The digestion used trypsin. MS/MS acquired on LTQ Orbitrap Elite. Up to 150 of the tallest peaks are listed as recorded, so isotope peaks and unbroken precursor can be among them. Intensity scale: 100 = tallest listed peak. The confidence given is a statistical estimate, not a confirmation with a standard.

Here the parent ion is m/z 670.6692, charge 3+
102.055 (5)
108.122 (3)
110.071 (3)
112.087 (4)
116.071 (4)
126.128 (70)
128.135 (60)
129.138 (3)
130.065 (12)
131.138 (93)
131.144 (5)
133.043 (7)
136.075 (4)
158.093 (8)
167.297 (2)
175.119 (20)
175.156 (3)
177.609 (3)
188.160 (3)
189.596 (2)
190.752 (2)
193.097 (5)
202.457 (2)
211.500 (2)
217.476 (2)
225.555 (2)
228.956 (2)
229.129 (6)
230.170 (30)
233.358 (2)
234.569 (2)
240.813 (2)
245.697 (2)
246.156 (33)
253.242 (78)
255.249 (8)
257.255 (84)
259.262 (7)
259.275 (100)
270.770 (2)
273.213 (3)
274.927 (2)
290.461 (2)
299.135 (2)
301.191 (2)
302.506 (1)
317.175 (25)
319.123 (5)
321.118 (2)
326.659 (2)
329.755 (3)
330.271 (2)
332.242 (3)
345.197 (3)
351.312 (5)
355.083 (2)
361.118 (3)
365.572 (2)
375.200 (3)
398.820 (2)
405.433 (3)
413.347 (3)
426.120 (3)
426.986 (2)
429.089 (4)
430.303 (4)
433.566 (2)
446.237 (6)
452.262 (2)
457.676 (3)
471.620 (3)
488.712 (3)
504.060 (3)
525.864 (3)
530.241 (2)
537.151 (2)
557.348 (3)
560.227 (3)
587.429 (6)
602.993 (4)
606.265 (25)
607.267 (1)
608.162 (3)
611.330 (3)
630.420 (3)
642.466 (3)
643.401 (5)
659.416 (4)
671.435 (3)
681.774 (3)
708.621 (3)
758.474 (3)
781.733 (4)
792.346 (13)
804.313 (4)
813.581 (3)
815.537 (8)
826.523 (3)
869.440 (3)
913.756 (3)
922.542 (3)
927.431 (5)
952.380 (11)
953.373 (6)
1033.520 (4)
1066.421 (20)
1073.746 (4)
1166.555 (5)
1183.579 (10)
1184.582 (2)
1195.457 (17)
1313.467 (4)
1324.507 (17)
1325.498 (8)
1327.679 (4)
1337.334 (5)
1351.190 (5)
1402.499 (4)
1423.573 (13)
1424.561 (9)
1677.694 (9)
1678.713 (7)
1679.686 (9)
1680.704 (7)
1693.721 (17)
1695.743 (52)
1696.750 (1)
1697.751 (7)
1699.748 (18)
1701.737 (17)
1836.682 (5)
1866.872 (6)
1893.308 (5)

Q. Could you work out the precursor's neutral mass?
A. The calculation (m/z − 1.00728) × 3 returns 2008.986 Da.

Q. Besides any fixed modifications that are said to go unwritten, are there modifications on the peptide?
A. Yes; a TMT 6/10/11-plex tag on the N-terminus, a TMT 6/10/11-plex tag on K1, carbamidomethylation on C6 and carbamidomethylation on C8.

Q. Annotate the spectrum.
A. 102.055 (imm. E) | 112.087 (imm. R-NH3) | 126.128 (tag reporter) | 128.135 (tag reporter) | 129.138 (tag reporter) | 131.138 (tag reporter) | 131.144 (tag reporter) | 133.043 (imm. C(cam)) | 158.093 (y1-NH3) | 175.119 (y1) | 229.129 (y2-NH3) | 230.170 (cleaved tag) | 246.156 (y2) | 361.118 (internal-C[Carbamidomethyl]AE) | 375.200 (y3) | 446.237 (y4) | 587.429 (b1) | 606.265 (y5) | 607.267 (y5 isotope) | 792.346 (y6) | 815.537 (b3) | 952.380 (y7) | 1066.421 (y8) | 1195.457 (y9) | 1324.507 (y10) | 1423.573 (y11)

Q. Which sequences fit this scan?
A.
1. [TMT6plex]-K[TMT6plex]VEENC[Carbamidomethyl]WC[Carbamidomethyl]AEAR - secure

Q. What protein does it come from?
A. 2-amino-3-carboxymuconate-6-semialdehyde decarboxylase (MGAL_10B011172, A0A8B6CKV7), residues 48 to 59.